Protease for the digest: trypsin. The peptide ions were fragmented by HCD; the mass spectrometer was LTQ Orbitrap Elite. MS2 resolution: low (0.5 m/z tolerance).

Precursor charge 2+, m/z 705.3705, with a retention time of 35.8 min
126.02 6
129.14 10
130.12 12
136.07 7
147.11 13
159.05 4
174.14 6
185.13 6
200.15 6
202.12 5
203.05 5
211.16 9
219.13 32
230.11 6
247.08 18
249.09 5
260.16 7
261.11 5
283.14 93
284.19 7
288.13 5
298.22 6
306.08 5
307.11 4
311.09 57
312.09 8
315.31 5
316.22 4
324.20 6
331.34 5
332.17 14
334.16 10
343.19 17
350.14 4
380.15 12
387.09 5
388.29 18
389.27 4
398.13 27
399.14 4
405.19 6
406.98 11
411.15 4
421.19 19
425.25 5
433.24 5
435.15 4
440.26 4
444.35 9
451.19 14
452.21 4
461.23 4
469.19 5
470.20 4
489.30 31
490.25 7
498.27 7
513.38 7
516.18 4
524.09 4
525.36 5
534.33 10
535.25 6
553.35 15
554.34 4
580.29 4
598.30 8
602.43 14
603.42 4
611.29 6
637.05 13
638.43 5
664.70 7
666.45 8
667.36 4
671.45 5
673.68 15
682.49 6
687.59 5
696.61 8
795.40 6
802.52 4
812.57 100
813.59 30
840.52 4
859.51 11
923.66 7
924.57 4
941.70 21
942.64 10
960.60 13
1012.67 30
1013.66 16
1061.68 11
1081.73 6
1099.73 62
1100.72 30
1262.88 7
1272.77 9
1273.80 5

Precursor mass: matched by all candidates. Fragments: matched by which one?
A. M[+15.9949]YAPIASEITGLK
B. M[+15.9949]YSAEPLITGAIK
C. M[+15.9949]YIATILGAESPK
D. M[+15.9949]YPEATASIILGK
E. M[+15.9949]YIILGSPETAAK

Pick B, M[+15.9949]YSAEPLITGAIK.

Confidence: 0.99
Annotated peaks: [(129.14, "y1-H2O"), (130.12, "y1-NH3"), (136.07, "imm. Y"), (147.11, "y1"), (260.16, "y2"), (283.14, "a2"), (311.09, "b2"), (331.34, "y3"), (380.15, "b3-H2O"), (388.29, "y4"), (389.27, "y4 iso1"), (398.13, "b3"), (399.14, "b3 iso1"), (406.98, "y8²⁺"), (451.19, "b4-H2O"), (469.19, "b4"), (489.30, "y5"), (490.25, "y5 iso1"), (580.29, "b5-H2O"), (598.30, "b5"), (602.43, "y6"), (603.42, "y6 iso1"), (812.57, "y8"), (813.59, "y8 iso1"), (923.66, "y9-H2O"), (941.70, "y9"), (942.64, "y9 iso1"), (1012.67, "y10"), (1013.66, "y10 iso1"), (1081.73, "y11-H2O"), (1099.73, "y11"), (1100.72, "y11 iso1"), (1262.88, "y12")]